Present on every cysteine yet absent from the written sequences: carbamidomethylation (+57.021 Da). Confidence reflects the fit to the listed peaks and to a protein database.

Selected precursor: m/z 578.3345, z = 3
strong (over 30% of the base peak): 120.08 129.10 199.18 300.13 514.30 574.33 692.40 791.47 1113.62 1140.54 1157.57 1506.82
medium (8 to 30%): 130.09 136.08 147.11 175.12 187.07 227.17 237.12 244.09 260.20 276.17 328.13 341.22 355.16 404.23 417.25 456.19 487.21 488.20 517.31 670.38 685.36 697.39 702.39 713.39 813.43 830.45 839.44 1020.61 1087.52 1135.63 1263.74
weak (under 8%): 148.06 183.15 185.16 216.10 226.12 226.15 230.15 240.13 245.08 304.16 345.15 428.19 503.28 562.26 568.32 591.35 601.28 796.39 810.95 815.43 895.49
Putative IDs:
1. LINEKN[Deamidated]TKVTMTVLK (0.99)
Error: +0.7 ppm | Share of listed intensity explained: 44% | Backbone bonds with an ion: 10 of 14 | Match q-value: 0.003 | Protein match: Vitellogenin (NEMVEDRAFT_v1g205229, A7S177) | Protein positions: 605-619 | Species: Nematostella vectensis | Neutral mass: 1731.982 Da
Ion assignments: y1-H2O 129.10 | a2 199.18 | y13 1506.82 | y6 692.40 | y7 791.47 | y5-NH3 574.33 | y1 147.11 | y9 1020.61 | y1-NH3 130.09 | b6 713.39 | b2 227.17 | internal NEKN[Deamidated] 487.21 | y2 260.20 | y10 1135.63 | y11 1263.74 | b3 341.22 | y5 591.35 | y10++ 568.32

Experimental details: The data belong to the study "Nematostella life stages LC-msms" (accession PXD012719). Derived from Nematostella vectensis. The sample was digested using trypsin. Run on Q Exactive. Peaks come from MaxQuant's processed lists, in which most multiply charged fragments are given as 1+.